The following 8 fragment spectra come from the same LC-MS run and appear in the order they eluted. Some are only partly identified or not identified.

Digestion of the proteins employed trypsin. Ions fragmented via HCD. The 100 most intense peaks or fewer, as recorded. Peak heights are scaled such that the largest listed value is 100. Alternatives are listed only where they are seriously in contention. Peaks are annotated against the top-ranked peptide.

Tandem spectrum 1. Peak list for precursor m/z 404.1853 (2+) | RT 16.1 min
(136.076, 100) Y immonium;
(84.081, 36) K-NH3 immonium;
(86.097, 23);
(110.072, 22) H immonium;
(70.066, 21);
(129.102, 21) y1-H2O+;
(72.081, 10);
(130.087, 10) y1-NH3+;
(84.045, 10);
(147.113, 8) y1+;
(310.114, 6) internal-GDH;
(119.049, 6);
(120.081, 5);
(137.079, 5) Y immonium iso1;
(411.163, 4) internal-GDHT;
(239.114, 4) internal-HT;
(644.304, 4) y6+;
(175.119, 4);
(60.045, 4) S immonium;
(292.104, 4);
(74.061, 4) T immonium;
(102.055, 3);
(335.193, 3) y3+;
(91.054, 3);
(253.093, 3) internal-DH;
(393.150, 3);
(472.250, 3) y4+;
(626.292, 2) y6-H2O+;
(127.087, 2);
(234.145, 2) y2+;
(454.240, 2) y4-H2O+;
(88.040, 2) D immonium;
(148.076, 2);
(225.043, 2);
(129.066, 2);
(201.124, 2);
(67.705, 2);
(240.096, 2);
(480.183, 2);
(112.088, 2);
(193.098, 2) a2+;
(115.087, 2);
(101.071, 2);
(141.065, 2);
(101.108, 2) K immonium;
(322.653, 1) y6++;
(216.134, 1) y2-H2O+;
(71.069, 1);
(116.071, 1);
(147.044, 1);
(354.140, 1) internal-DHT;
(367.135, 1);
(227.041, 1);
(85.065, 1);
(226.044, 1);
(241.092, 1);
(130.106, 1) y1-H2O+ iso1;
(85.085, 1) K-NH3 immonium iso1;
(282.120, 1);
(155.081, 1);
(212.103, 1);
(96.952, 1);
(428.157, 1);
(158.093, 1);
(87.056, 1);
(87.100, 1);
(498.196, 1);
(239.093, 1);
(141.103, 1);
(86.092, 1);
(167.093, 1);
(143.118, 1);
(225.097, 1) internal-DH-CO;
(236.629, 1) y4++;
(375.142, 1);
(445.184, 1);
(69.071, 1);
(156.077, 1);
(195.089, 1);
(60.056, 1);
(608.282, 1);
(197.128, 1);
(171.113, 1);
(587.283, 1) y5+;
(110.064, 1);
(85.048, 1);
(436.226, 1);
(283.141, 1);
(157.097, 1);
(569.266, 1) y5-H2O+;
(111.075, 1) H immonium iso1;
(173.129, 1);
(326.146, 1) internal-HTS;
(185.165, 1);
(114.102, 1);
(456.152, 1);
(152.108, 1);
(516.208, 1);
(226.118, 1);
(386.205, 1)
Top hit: YGDHTSK
Certainty: 85%
Elemental formula: C34H50N10O13; Share of listed intensity explained: 62%; Precursor neutral mass: 806.356 Da

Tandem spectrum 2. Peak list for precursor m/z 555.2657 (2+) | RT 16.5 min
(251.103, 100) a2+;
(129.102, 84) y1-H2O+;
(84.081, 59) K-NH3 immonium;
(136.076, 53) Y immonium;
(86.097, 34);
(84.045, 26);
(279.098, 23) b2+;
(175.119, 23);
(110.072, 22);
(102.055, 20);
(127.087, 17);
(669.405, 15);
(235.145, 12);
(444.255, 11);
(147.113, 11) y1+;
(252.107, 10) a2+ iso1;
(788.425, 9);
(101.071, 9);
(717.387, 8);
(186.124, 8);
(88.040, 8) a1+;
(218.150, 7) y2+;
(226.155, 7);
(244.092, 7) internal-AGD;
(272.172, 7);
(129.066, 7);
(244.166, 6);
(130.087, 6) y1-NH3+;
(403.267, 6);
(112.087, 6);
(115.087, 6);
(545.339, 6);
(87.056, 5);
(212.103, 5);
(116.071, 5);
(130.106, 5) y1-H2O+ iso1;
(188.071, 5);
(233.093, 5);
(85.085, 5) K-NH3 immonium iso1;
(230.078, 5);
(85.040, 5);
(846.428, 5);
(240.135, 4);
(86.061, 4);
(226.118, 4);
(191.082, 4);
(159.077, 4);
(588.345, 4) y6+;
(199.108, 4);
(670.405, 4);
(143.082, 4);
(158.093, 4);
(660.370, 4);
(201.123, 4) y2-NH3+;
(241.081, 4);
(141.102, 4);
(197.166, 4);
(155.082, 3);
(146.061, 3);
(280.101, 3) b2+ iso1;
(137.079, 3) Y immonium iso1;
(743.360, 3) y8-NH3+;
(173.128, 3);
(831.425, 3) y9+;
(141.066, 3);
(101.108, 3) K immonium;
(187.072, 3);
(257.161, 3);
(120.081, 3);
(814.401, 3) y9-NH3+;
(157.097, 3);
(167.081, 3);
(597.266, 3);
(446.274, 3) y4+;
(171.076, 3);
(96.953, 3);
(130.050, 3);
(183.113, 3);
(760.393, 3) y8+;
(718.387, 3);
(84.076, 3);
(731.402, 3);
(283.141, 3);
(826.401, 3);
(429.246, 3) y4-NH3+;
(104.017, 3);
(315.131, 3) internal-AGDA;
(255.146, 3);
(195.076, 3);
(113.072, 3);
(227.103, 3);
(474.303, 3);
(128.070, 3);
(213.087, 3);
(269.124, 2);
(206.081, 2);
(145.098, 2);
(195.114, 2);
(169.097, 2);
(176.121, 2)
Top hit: DYAGDAAGK[Carbamyl]AK
Certainty: 30%
Precursor neutral mass: 1108.517 Da

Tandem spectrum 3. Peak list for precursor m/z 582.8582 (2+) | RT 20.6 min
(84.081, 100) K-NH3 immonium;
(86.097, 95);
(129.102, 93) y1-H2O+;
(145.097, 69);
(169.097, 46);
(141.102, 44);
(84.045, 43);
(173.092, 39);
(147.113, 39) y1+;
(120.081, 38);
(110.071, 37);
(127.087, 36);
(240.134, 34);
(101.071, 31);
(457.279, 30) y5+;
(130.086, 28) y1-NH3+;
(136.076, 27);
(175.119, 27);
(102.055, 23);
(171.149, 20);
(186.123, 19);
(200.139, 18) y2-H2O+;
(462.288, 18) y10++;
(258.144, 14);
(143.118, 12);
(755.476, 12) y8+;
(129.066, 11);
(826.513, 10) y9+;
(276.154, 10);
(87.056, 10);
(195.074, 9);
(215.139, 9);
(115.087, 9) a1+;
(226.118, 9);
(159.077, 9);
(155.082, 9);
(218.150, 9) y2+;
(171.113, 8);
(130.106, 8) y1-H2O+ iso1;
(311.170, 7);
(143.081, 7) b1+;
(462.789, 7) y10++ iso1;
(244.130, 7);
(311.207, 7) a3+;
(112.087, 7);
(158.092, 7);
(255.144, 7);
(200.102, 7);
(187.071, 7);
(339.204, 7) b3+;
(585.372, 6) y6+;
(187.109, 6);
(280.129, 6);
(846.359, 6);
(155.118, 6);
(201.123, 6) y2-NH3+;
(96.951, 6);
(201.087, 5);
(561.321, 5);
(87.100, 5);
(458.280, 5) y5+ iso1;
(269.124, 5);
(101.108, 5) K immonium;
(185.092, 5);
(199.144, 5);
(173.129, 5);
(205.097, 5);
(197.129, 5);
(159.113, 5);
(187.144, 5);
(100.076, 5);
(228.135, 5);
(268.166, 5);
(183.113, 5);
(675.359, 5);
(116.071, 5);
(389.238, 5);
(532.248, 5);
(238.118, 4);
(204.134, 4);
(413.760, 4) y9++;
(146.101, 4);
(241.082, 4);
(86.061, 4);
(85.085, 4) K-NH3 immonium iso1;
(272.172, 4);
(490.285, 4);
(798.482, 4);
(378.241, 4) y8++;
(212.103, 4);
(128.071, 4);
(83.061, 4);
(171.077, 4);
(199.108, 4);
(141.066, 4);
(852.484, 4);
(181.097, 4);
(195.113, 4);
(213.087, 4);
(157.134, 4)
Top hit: [Carbamyl]-VVPAAVKPAAAK
Certainty: 40%
Precursor neutral mass: 1163.702 Da

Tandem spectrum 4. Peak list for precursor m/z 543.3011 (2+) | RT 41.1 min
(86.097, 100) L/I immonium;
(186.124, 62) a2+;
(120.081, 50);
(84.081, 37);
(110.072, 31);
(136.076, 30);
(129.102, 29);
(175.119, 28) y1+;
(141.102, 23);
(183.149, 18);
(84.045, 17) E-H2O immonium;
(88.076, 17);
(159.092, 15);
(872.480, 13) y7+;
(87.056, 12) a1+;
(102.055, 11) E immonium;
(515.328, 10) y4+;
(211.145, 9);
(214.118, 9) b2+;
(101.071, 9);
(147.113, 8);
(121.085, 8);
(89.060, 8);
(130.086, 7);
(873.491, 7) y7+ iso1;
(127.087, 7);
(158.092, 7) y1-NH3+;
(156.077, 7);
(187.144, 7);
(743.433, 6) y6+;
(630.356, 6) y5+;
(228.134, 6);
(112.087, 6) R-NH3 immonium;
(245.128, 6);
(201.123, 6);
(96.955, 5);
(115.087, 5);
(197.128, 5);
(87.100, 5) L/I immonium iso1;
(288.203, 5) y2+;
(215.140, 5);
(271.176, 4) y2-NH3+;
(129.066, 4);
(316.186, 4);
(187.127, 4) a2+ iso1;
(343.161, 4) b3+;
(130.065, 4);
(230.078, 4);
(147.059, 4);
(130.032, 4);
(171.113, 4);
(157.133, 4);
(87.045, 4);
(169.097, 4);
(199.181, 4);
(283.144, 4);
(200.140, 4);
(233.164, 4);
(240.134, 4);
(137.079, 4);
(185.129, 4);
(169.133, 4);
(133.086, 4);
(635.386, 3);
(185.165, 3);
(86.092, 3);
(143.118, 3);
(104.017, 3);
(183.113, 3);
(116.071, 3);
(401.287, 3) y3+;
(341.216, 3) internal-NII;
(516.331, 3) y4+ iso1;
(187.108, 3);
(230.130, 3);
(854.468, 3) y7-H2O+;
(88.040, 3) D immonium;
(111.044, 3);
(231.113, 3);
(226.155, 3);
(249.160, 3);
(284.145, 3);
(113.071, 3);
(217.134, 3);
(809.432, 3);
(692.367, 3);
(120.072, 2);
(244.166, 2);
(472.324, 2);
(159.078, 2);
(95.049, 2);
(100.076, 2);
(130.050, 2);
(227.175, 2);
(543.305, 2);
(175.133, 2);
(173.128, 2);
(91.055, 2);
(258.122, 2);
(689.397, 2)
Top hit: [Carbamidomethyl]-GVELDNIIR
Certainty: 70%
Precursor neutral mass: 1084.588 Da

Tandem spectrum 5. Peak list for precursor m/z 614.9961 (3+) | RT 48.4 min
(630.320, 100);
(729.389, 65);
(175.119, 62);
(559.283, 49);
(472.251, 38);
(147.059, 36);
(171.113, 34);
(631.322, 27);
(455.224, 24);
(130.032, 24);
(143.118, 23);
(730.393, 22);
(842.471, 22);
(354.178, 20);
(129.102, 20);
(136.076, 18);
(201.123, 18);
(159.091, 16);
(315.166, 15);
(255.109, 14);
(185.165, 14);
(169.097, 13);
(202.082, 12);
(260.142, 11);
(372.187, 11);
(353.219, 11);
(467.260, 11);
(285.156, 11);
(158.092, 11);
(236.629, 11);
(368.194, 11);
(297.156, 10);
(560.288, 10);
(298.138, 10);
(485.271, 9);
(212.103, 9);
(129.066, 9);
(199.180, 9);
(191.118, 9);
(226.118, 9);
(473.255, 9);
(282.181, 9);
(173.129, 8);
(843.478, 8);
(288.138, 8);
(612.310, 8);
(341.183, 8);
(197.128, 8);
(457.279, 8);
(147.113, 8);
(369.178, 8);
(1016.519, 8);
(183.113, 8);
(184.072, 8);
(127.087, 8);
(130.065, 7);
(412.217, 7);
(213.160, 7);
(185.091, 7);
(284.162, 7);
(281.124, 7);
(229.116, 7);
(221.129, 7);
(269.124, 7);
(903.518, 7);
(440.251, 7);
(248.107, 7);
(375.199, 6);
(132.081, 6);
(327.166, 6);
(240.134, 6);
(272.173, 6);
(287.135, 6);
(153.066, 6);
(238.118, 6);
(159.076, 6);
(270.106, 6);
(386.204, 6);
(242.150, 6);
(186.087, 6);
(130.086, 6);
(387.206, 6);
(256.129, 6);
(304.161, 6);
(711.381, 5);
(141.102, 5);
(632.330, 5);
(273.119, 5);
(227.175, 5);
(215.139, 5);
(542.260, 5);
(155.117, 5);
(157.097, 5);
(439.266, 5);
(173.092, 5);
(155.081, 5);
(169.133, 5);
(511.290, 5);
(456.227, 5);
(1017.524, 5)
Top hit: not identified
Precursor neutral mass: 1841.966 Da

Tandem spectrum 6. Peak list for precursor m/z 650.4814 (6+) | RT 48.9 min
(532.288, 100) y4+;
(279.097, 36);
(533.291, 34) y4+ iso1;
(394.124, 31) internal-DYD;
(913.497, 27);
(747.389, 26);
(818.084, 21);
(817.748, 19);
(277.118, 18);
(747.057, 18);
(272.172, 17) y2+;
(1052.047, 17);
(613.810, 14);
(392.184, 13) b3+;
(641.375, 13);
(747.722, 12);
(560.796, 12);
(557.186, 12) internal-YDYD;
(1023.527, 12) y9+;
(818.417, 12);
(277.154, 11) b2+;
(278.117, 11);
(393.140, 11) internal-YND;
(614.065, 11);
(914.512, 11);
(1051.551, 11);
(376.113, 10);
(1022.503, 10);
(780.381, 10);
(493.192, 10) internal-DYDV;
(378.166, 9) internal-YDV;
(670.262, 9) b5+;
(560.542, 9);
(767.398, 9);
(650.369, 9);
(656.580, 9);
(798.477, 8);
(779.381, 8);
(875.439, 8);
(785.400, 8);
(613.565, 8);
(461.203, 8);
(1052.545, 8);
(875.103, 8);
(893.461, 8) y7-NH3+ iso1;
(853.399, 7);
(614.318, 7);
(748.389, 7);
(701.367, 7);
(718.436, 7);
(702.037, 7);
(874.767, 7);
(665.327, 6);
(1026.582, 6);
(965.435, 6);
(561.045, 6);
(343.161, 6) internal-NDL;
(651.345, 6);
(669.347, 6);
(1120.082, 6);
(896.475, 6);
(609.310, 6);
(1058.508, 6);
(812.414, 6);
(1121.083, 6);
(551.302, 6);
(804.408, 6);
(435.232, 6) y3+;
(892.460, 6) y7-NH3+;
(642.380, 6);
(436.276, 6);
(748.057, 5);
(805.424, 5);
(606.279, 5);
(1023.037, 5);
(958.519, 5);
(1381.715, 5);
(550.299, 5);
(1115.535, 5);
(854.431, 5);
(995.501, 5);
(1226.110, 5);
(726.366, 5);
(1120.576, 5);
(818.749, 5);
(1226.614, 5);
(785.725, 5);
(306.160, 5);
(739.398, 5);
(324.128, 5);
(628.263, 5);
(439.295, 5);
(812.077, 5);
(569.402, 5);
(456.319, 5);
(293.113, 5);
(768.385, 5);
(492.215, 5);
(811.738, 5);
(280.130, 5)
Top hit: IYDYDVYNDLGYLDSDEKDDHPILGGTLYPYPR with an M+3 precursor
Certainty: 75%
Other possibilities: IYDYDVYN[Deamidated]DLGYLDSDEKDDHPILGGTLYPYPR with an M+2 precursor [5%]
Deamidation and a 13C precursor both add about 1 Da.
Precursor neutral mass: 3896.845 Da (M+3 peak)

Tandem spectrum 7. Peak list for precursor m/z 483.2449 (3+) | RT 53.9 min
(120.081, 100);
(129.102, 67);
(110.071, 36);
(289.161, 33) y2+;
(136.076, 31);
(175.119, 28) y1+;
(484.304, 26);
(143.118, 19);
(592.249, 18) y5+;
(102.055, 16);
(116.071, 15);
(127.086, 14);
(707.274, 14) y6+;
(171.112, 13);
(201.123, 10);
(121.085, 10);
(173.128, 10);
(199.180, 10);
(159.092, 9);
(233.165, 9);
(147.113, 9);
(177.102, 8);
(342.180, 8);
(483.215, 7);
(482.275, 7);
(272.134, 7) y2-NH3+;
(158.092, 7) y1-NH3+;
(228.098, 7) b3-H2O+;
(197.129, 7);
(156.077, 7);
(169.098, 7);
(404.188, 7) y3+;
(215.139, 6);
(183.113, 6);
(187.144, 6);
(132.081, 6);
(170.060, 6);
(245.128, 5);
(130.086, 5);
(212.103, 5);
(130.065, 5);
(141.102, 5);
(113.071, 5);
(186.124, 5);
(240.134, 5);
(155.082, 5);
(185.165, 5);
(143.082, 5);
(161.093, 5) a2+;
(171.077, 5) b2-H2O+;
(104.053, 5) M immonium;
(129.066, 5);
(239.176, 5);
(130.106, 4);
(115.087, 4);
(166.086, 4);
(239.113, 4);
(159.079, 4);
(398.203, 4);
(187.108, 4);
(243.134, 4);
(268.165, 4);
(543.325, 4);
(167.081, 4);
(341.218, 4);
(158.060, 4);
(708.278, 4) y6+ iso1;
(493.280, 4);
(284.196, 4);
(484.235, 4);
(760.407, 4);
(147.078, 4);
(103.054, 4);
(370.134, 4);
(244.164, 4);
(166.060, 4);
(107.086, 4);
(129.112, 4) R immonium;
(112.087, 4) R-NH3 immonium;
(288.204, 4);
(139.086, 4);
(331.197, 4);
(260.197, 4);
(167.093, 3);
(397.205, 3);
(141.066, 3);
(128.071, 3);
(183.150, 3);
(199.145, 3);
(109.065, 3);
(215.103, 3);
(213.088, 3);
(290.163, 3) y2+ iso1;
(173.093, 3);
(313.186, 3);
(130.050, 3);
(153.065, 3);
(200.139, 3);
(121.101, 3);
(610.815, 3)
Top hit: STGIIGIVN[Deamidated]GMDNR
Certainty: 99%
Elemental formula: C59H102N18O22S; Share of listed intensity explained: 17%; Precursor neutral mass: 1446.713 Da

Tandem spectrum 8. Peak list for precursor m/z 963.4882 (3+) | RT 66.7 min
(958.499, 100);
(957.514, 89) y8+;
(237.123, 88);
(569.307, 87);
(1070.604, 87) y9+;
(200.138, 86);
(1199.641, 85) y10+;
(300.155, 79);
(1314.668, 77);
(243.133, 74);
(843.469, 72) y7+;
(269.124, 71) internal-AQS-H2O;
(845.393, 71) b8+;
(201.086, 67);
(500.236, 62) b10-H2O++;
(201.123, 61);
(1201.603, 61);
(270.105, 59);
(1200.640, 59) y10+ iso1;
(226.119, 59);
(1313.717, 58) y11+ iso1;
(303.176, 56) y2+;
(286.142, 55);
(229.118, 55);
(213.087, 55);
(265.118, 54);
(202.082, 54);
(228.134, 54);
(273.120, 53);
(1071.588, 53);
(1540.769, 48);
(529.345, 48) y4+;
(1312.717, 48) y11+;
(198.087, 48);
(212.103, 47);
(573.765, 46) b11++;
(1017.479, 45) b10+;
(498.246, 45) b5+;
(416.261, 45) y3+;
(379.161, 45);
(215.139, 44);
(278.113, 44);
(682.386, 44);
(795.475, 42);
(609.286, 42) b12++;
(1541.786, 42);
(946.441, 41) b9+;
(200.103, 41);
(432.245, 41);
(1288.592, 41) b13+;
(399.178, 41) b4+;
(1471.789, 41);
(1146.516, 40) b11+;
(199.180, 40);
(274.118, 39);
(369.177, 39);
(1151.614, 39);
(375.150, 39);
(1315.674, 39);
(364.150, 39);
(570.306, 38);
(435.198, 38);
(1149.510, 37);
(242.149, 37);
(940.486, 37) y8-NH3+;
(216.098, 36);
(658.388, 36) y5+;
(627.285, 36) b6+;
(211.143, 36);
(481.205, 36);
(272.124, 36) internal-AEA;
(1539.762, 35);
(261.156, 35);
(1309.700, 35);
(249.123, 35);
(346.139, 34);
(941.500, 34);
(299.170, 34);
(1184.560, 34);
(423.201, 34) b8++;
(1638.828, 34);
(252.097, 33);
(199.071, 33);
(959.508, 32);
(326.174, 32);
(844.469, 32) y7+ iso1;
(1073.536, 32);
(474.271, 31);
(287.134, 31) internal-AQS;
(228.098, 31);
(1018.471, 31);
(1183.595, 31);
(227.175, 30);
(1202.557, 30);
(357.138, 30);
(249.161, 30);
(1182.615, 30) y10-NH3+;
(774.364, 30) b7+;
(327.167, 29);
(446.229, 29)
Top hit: GFGHVEFATAEAAQSALELNGQELLQR with an M+2 precursor
Certainty: 98%
Elemental formula: C126H196N36O42; Share of listed intensity explained: 32%; Precursor neutral mass: 2887.443 Da (M+2 peak)